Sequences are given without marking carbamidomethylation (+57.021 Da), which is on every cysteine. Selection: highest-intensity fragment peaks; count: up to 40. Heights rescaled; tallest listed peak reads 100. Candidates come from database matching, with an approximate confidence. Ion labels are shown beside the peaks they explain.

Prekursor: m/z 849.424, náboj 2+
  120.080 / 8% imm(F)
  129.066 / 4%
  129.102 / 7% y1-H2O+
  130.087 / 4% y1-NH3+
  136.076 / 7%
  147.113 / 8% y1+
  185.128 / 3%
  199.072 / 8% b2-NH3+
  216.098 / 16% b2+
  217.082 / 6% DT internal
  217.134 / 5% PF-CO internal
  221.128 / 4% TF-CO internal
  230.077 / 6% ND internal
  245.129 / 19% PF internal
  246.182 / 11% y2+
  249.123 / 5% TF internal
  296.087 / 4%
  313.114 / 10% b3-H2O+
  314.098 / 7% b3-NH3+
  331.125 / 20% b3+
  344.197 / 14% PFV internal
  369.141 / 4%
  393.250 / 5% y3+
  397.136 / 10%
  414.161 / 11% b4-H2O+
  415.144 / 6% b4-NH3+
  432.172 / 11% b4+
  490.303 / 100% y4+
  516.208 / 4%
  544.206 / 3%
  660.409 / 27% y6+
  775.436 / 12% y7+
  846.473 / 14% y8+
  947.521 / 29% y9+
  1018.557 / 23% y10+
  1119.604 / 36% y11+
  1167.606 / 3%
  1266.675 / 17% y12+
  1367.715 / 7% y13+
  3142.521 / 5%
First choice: TNDTFTATADGLPFVK, high, 99%
Mods: none; Formula: C76H116N18O26; Theoretical neutral mass: 1696.8308 Da; Share of listed intensity explained: 91%; Bond coverage: 13 of 15; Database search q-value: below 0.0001; From protein: Elongation factor G (fusA, A0A0B7GUM4); Protein positions: 377-392; Measured neutral mass: 1696.833 Da; Residues whose order the peaks leave open: T1-N2, G11-L12

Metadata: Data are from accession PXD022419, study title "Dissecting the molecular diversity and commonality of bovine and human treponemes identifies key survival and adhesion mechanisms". Recorded for this sample: organism: Treponema phagedenis; material: cell pellet. The sample was digested using trypsin. Note that the instrument was Q Exactive.